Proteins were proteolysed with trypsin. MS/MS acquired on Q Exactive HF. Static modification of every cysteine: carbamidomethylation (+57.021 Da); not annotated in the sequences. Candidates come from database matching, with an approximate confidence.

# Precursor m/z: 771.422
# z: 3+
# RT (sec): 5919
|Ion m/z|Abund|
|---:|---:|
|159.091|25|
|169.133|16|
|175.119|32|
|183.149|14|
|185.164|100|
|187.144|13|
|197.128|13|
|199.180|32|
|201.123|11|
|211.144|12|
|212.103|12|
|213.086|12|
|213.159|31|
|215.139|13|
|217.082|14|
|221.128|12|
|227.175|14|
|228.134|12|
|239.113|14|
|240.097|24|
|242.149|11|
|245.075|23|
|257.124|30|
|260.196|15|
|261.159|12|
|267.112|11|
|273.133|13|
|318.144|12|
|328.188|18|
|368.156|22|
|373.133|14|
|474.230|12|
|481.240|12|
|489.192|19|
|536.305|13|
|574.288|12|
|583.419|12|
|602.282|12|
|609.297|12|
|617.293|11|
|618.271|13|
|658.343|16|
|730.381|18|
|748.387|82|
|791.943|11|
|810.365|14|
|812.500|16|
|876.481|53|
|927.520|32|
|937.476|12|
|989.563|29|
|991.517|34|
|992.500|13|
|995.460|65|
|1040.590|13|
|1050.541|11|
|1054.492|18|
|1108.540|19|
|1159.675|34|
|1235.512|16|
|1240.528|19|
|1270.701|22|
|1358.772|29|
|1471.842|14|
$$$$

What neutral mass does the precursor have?
(m/z − 1.00728) × 3 = 2311.244 Da.

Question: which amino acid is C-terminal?
K, that is, lysine.

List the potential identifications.
IVDEQQQLAQGIIKPDEFIK, secure, 99%

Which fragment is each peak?
a(2) = 185.164, b(2) = 213.159, internal AQG = 257.124, y(2) = 260.196, b(3) = 328.188, internal DEQ = 373.133, y(4) = 536.305, internal PDEFI = 602.282, y(6)-H2O = 730.381, y(6) = 748.387, y(14)-NH3²⁺ = 791.943, y(7) = 876.481, y(8) = 989.563, y(18)²⁺ = 1050.541, y(10) = 1159.675, y(11)-NH3 = 1270.701, y(12) = 1358.772, y(13) = 1471.842

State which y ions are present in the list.
y2, y4, y6, y7, y8, y10, y12, y13 and y18.

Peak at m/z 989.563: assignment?
Ion: y(8). m/z: 989.563. Corresponds to the last 8 residues (IKPDEFIK), charge 1+.

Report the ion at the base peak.
At m/z 185.164 the ion is a(2), which denotes the first 2 residues (IV), charge 1+, minus CO.

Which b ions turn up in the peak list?
b2 and b3.